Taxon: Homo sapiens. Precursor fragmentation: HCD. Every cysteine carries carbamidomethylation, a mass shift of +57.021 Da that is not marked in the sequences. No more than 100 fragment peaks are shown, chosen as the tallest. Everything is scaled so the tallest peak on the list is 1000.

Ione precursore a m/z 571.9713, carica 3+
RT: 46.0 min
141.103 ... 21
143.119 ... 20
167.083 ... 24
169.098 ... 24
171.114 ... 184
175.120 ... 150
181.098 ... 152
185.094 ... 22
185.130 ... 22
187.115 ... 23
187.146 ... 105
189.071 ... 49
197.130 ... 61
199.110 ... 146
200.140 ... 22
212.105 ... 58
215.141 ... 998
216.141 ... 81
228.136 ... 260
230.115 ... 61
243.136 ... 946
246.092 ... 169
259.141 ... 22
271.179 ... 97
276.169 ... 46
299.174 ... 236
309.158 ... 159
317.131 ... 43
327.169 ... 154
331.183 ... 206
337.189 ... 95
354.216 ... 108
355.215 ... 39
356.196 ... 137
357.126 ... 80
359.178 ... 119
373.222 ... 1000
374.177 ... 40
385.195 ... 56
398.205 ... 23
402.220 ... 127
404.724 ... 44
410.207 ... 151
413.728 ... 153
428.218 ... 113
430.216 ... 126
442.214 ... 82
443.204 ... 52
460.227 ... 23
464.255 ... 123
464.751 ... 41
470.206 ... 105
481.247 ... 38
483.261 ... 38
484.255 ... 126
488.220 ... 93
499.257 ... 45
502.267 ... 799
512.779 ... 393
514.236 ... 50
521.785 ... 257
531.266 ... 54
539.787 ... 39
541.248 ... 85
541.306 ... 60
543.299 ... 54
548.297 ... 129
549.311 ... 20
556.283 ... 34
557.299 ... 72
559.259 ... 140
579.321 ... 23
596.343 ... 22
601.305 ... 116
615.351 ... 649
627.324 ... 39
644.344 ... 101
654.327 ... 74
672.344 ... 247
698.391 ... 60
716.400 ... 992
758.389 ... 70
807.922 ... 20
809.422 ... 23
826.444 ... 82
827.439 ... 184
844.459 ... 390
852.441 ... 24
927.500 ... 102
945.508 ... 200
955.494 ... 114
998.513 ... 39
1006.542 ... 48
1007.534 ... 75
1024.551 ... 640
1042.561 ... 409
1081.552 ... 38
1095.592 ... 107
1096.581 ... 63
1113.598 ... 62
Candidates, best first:
1. LEMGGLAPTQTLEPTR, 99%
Monoisotopic mass: 1712.8767 Da; Precursor error: +8.9 ppm; Protein match: Glutamate receptor ionotropic, delta-1 (GRID1, Q9ULK0); Organism: Homo sapiens; Residues the ladder does not order: L1-E2
Peaks accounted for:
141.103 → internal AP-28
143.119 → internal GL-28
169.098 → internal AP
171.114 → internal GL
175.120 → y1
181.098 → internal PT-18
185.130 → internal LA
187.115 → y3(2+)
189.071 → internal MG
199.110 → internal PT
212.105 → internal TQ-18
215.141 → a2
228.136 → internal GGL
230.115 → internal TQ
243.136 → b2
246.092 → internal MGG
259.141 → y2-17
276.169 → y2
299.174 → y5-18(2+)
309.158 → internal PTQ-18
327.169 → internal PTQ
355.215 → y3-18
356.196 → y3-17
359.178 → internal MGGL
373.222 → y3
374.177 → b3
398.205 → internal APTQ
413.728 → y7-18(2+)
428.218 → internal PTQT
460.227 → a5
464.255 → y8-18(2+)
470.206 → b5-18
484.255 → y4-18
488.220 → b5
502.267 → y4
512.779 → y9-18(2+)
521.785 → y9(2+)
541.306 → internal PTQTL
548.297 → y10-18(2+)
557.299 → y10(2+)
601.305 → b6
615.351 → y5
654.327 → b7-18
672.344 → b7
698.391 → y6-18
716.400 → y6
826.444 → y7-18
827.439 → y7-17
844.459 → y7
852.441 → b9-18
927.500 → y8-18
945.508 → y8
998.513 → b10
1024.551 → y9-18
1042.561 → y9
1081.552 → b11-18
1095.592 → y10-18
1096.581 → y10-17
1113.598 → y10